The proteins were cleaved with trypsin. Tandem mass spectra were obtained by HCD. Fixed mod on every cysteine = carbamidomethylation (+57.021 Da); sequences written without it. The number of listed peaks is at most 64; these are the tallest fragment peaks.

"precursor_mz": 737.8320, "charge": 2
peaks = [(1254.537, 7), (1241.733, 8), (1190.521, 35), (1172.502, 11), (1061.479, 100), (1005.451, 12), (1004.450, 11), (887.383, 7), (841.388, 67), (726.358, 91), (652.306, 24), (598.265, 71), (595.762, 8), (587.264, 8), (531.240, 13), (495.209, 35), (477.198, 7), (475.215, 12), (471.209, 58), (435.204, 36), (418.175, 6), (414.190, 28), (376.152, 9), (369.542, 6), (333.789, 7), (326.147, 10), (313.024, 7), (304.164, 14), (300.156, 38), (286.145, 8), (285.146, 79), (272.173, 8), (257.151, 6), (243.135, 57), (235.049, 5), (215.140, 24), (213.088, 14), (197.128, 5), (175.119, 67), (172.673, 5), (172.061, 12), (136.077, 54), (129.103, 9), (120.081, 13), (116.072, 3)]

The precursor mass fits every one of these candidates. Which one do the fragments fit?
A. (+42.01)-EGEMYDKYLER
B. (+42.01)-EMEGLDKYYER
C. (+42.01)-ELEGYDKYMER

The answer is C.

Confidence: very strong
Assigned peaks: 136.08 -> Y immonium; 172.06 -> b1; 175.12 -> y1; 215.14 -> internal LE-CO; 243.14 -> internal LE; 257.15 -> a2; 285.15 -> b2; 300.16 -> internal LEG; 304.16 -> y2; 414.19 -> b3; 418.18 -> y3-NH3; 435.20 -> y3; 471.21 -> b4; 531.24 -> y8(2+); 595.76 -> y9(2+); 598.27 -> y4; 652.31 -> y10(2+); 726.36 -> y5; 841.39 -> y6; 1004.45 -> y7; 1005.45 -> y7 13C; 1061.48 -> y8; 1172.50 -> y9-H2O; 1190.52 -> y9